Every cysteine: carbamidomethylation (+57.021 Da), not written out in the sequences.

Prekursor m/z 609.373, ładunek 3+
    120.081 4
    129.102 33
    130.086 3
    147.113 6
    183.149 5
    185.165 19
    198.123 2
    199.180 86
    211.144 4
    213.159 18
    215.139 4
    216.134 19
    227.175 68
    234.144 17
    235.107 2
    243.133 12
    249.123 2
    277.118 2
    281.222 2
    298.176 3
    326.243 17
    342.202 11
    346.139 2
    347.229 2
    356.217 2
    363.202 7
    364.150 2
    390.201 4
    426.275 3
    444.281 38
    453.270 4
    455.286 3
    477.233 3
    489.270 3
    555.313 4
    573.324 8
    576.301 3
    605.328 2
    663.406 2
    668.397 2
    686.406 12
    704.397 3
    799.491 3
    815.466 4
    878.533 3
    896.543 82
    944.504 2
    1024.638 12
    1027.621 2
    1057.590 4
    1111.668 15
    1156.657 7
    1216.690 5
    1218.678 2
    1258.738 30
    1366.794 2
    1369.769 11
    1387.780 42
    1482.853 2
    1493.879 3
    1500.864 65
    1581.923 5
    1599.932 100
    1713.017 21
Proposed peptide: LLVLEFSKPIIEPLSK
Posterior probability: 99%
Theoretical neutral mass: 1825.0965 Da; Cleavages seen: 15 of 15; Protein: Ubiquinone/menaquinone biosynthesis C-methyltransferase UbiE (ubiE, P0A888); Position in protein: 166-181; Protein's organism: Escherichia coli; Observed mass: 1825.097 Da; Residues whose order the peaks leave open: none
Marked peaks:
1599.932  y_14
199.180  a_2
896.543  y_8
227.175  b_2
1500.864  y_13
1387.780  y_12
444.281  y_4
129.102  y_1-H2O
1258.738  y_11
1713.017  y_15
185.165  internal LV-CO
216.134  y_2-H2O
213.159  internal LV
234.144  y_2
326.243  b_3
1111.668  y_10
1024.638  y_9
686.406  y_6
243.133  internal LE
342.202  internal VLE
1369.769  y_12-H2O
573.324  y_5
363.202  internal FSK
147.113  y_1
183.149  internal PI-CO
1581.923  y_14-H2O
390.201  internal LEF
120.081  Imm-F
215.139  internal LE-CO
211.144  internal PI
453.270  internal PIIE
555.313  y_5-H2O
477.233  internal LEFS
426.275  y_4-H2O
298.176  internal PLS
799.491  y_7
489.270  internal VLEF
130.086  y_1-NH3
455.286  internal LVLE
878.533  y_8-H2O
249.123  internal EF-CO
1482.853  y_13-H2O
277.118  internal EF
668.397  y_6-H2O
1027.621  b_9
346.139  internal EFS-H2O
364.150  internal EFS
347.229  y_3
663.406  internal PIIEPL
235.107  internal FS
356.217  internal IIE

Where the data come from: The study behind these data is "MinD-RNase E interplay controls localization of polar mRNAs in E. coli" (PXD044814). The sample originates from Escherichia coli. The study asks which proteins localize E. coli mRNAs to the cell poles. Polar transcripts tagged with MS2 binding sites, or an untagged binding-site control, were expressed in a minicell-producing strain. Proteins bound to MS2-GFP were pulled down from purified minicells with anti-GFP and identified by LC-MS/MS. Sample conditions: strain: chi1488 (minicell-producing); material: minicells (cell poles); extract: anti-GFP pull-down of MS2-GFP-bound RNA, on-bead tryptic digest. The proteins were cleaved with trypsin. Spectra from Q Exactive Plus. Fragment m/z values are singly charged equivalents where a charge could be assigned, and as recorded otherwise.